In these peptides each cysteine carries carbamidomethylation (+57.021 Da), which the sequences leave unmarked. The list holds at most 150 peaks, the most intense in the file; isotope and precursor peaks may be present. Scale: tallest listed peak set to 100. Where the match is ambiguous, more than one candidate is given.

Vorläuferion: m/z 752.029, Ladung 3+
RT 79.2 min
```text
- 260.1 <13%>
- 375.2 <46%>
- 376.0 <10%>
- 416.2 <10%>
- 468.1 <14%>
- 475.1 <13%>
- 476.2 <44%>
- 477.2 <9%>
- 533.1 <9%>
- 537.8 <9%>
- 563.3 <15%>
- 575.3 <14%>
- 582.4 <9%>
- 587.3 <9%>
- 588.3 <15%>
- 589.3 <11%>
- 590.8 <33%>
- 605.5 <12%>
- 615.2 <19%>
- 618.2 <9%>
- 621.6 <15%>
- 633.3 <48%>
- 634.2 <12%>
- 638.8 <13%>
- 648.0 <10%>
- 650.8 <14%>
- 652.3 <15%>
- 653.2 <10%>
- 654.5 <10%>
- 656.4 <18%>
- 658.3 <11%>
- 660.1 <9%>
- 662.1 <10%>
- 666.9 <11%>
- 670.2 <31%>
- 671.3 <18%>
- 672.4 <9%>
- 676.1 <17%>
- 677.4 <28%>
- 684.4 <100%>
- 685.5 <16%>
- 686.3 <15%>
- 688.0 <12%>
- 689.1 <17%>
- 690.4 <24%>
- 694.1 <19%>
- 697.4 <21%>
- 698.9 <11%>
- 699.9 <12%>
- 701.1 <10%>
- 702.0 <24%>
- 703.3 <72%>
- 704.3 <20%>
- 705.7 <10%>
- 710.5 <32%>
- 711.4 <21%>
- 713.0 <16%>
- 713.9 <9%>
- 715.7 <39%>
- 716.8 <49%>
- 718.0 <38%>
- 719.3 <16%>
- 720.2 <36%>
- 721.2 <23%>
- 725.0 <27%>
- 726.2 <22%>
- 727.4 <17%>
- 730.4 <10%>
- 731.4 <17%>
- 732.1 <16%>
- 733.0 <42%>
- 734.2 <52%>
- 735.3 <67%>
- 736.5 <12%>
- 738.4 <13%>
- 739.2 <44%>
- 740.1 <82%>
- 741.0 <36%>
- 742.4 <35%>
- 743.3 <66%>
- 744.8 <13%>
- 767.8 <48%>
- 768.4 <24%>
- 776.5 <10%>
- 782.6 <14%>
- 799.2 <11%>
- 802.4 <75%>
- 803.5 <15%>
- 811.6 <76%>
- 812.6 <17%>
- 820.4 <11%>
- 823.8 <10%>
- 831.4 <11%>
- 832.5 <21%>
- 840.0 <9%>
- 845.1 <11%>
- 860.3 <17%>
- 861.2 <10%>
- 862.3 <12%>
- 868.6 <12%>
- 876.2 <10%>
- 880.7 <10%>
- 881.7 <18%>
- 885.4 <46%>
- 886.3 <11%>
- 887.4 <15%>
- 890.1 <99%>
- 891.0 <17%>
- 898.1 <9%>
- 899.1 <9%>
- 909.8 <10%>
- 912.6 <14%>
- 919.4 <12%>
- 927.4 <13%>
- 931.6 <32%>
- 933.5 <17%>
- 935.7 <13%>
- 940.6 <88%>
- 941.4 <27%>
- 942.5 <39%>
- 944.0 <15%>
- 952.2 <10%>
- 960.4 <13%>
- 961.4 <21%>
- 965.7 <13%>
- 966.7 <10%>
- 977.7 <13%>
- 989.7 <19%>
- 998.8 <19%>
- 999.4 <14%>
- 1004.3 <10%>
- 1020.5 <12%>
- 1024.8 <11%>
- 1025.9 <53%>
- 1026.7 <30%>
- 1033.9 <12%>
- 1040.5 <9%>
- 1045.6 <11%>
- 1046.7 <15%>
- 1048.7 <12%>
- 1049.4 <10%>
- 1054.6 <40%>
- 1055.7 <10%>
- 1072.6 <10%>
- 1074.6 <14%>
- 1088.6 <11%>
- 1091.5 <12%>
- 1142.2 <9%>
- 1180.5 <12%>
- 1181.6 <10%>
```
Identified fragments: 260.1 -> y2 +LK; 375.2 -> y3 +D; 476.2 -> y4 +T; 575.3 -> y5 +V; 703.3 -> y6 +Q; 802.4 -> y7 +V; 933.5 -> y8 +M; 1020.5 -> y9 +S; 1180.5 -> y10 +C; 590.8 -> y10++; 719.3 -> y13++ +SGI; 767.8 -> y14++ +P; 811.6 -> y15++ +S; 885.4 -> y16++ +F; 942.5 -> y17++ +D; 633.3 -> b5; 720.2 -> b6 +S; 961.4 -> b9 +PSG; 537.8 -> b10++ +I; 776.5 -> b14++; 890.1 -> b16++ +QV; 940.6 -> b17++ +T; 1054.6 -> b19++ +DL; 468.1 -> b4-H2O; 615.2 -> b5-H2O; 931.6 -> b17-H2O++; 376.0 -> y3 isotope; 477.2 -> y4 isotope; 634.2 -> b5 isotope; 704.3 -> y6 isotope; 803.5 -> y7 isotope; 1181.6 -> y10 isotope
Call: EQLDFSPSGICSMVQVTDLK, 99%
Mods: only the fixed ones
Chemical formula: C96H156N24O34S2
Observed mass: 2253.065 Da

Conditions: Only two runs are present: one labelled as a control and one labelled 'PDSSalt', probably a salt treatment or a different sample type. The digestion used trypsin. Fragmentation used: CID. MS2 resolution: low (0.5 m/z tolerance).